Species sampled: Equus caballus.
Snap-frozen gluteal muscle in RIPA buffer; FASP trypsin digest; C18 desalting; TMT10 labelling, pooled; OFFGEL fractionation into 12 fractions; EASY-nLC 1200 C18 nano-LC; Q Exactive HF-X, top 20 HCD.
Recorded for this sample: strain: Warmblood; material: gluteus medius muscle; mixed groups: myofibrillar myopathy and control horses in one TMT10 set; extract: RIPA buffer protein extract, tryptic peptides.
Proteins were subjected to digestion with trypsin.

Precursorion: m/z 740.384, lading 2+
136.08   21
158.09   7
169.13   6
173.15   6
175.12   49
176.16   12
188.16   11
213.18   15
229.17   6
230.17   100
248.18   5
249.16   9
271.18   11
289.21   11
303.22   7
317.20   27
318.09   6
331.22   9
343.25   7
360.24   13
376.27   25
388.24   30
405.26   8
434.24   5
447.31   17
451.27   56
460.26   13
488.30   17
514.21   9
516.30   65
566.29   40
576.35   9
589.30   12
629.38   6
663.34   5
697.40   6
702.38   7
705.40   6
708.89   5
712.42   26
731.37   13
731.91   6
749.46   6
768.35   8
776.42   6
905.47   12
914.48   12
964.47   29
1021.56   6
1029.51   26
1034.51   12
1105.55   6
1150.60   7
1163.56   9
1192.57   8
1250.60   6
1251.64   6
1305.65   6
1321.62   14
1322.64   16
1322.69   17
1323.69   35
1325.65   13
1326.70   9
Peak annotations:
175.12,y1 +R
451.27,y3 +YI
566.29,y4 +D
768.35,y6 +SD
964.47,y8 +PV
1163.56,y10 +AQ
317.20,b1 +(tmt)-S
388.24,b2 +A
516.30,b3 +Q
712.42,b5 +PV
914.48,b7 +SD
1029.51,b8 +D
1192.57,b9 +Y
1305.65,b10 +I
158.09,y1-NH3
271.18,y2-NH3
434.24,y3-NH3
289.21,a1
360.24,a2
488.30,a3
731.37,precursor-H2O++
318.09,internal SDD
514.21,internal PVSDD
136.08,imm. Y
230.17,cleaved tag
Matches:
#1 (tmt)-SAQPVSDDYIR: 0.99
PTMs: a TMT 6/10/11-plex tag on the N-terminus
Formula: C61[13C]4H103N16[15N]O22
Monoisotopic mass: 1478.7568 Da
Explained intensity: 61%
Bonds covered: 8 of 10
Protein match: Myopalladin (MYPN, F7CVQ7)
Residues: 865-875
Taxon: Equus caballus
Observed mass: 1478.753 Da
Residues the ladder does not order: P4-V5, S6-D7